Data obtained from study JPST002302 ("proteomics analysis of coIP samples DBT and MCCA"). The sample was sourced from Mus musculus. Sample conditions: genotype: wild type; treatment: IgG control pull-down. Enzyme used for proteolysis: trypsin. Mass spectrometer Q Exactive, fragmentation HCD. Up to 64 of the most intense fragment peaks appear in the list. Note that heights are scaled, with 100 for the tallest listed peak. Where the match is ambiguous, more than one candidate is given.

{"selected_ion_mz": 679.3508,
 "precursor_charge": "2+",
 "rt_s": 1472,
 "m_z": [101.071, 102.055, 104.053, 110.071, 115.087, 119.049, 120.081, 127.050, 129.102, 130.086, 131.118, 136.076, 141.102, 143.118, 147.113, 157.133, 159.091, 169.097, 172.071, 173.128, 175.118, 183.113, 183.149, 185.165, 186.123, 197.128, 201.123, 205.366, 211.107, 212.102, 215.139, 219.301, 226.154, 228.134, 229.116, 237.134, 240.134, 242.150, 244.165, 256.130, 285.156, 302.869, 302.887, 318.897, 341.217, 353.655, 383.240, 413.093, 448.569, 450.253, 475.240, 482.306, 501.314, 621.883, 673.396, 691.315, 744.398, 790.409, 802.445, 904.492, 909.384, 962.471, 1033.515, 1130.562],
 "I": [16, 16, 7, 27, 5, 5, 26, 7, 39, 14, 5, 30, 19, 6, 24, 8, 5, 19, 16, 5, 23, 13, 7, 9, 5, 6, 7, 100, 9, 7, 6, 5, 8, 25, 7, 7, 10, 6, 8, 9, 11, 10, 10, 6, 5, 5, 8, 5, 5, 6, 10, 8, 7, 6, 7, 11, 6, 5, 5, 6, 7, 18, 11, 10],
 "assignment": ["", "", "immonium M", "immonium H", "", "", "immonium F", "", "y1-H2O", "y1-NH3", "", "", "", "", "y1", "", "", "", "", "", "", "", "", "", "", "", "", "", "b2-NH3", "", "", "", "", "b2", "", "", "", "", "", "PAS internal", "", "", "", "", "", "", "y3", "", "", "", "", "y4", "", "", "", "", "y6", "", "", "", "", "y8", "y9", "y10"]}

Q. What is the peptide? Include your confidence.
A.
1) INPASMFDVHVK - 99%

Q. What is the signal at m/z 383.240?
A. m/z 383.240 is y3: the last 3 residues (HVK), charge 1+.

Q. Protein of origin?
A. Glycogen phosphorylase, brain form (Pygb, Q8CI94), residues 558 to 569.